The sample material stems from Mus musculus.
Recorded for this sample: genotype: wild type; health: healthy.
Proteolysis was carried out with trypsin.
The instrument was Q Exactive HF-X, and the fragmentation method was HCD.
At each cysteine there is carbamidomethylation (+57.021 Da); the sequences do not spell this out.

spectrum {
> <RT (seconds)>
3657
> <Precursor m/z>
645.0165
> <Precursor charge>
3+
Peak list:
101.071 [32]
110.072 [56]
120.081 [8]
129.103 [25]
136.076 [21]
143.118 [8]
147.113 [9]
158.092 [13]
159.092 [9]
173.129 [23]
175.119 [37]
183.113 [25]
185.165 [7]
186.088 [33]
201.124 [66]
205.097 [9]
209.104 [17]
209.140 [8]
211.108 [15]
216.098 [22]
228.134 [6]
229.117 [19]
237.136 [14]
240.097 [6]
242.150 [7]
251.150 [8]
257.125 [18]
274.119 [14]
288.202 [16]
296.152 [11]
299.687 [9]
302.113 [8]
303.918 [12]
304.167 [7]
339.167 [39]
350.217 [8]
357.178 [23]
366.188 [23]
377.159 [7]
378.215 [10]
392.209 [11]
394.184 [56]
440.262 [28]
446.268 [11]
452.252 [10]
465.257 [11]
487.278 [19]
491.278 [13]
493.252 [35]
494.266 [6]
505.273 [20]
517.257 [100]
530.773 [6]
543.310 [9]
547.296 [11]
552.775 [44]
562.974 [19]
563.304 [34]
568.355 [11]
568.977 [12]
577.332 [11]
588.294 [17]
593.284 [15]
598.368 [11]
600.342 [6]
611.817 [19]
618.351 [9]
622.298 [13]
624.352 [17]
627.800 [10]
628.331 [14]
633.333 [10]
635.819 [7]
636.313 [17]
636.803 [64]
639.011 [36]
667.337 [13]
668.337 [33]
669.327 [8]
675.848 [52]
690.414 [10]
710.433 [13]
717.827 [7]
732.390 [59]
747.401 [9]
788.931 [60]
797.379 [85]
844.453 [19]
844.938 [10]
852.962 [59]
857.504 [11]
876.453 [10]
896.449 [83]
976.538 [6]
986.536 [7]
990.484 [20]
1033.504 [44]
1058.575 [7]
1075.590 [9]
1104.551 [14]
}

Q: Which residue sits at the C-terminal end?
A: Arginine, written R.

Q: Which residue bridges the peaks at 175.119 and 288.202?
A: Observed 113.083, residue mass 113.084, matched to leucine or isoleucine (L/I).

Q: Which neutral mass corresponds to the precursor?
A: 1932.028 Da, obtained as 3 × (m/z − 1.00728).

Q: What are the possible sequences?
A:
1) EVQLLQESDRHPNVLR (0.99)

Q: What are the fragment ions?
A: 101.071 imm(Q), 110.072 imm(H), 158.092 y1-NH3, 175.119 y1, 201.124 a2, 211.108 b2-H2O, 229.117 b2, 288.202 y2, 299.687 y5 2+, 339.167 b3-H2O, 357.178 b3, 446.268 y7 2+, 452.252 b4-H2O, 547.296 y9 2+, 568.977 y14 3+, 598.368 y5, 611.817 y10 2+, 639.011 precursor-H2O 3+, 667.337 y11-NH3 2+, 668.337 b11 2+, 675.848 y11 2+, 732.390 y12 2+, 788.931 y13 2+, 844.453 y14-NH3 2+, 852.962 y14 2+
Looks chimeric with: GFVEFAAKPPAR, 2+, precursor 645.36. Ions: 205.097 b2, 304.167 b3, 440.262 y4, 568.355 y5, 710.433 y7, 857.504 y8